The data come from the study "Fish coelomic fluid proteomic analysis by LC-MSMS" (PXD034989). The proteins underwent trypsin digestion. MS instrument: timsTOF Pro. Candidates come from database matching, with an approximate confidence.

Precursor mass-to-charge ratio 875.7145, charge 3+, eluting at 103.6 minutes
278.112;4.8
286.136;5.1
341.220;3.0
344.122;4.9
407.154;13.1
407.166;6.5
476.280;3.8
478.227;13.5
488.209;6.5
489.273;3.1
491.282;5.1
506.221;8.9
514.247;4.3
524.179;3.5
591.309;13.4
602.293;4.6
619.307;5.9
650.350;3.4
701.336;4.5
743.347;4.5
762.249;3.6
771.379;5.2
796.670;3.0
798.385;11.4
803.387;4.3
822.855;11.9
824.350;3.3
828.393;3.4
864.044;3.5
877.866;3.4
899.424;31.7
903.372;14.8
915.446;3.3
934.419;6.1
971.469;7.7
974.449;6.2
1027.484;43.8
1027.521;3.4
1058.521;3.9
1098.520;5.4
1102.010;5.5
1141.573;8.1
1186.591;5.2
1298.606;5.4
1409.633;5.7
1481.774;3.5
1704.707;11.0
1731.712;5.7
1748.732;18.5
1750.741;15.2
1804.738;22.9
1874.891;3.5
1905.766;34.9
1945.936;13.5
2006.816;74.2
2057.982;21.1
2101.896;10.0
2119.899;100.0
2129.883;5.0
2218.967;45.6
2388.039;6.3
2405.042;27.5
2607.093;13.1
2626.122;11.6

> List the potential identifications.
GYGEVLTTC[Carbamidomethyl]C[Carbamidomethyl]GEAEAQTC[Carbamidomethyl]FDTKK
Probability correct: 99%

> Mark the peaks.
{"278.112": "b3", "286.136": "internal GEV", "407.154": "b4", "478.227": "a5", "488.209": "b5-H2O", "491.282": "y4", "506.221": "b5", "514.247": "y8 2+", "524.179": "internal TC[Carbamidomethyl]FD", "591.309": "a6", "619.307": "b6", "798.385": "y6", "803.387": "b8-H2O", "822.855": "y14 2+", "899.424": "y7", "1027.484": "y8", "1098.520": "y9", "1298.606": "y11", "1409.633": "y12-H2O", "1804.738": "y15", "1905.766": "y16", "2006.816": "y17", "2101.896": "y18-H2O", "2119.899": "y18", "2218.967": "y19", "2388.039": "y21-NH3", "2405.042": "y21"}

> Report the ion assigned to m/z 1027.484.
m/z 1027.484 is assigned as y8, that is, the last 8 residues (QTCFDTKK), charge 1+.